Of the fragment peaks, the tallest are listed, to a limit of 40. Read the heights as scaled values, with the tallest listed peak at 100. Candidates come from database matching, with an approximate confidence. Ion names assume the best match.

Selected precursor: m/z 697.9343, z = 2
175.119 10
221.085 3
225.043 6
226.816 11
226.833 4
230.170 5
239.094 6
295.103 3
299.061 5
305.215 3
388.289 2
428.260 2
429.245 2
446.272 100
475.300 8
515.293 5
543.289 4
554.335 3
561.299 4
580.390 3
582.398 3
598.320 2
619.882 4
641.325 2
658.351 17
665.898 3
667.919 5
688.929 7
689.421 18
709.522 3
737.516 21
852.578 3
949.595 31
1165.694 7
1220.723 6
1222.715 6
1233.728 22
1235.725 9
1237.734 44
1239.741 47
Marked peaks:
m/z 175.119: y1
m/z 446.272: y4
m/z 561.299: y5
m/z 658.351: y6
m/z 737.516: b1
m/z 949.595: b3
m/z 554.335: b5^2
m/z 428.260: y4-H2O
m/z 429.245: y4-NH3
m/z 543.289: y5-H2O
m/z 641.325: y6-NH3
m/z 709.522: a1
m/z 688.929: p-H2O^2
m/z 689.421: p-NH3^2
m/z 305.215: whole tag
Suggested sequence: [+304.2071]-K[+304.2071]PN[+0.9840]SALR (0.99)
Chemical formula: C49[13C]14H109N13[15N]4O17
Error: +0.1 ppm
Matched intensity: 51%
Bond coverage: 5 of 6
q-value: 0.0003
Taxon: Bdellovibrio bacteriovorus
Residues the ladder does not order: S4-A5

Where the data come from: The protease here was trypsin. Acquired on Orbitrap Fusion Lumos.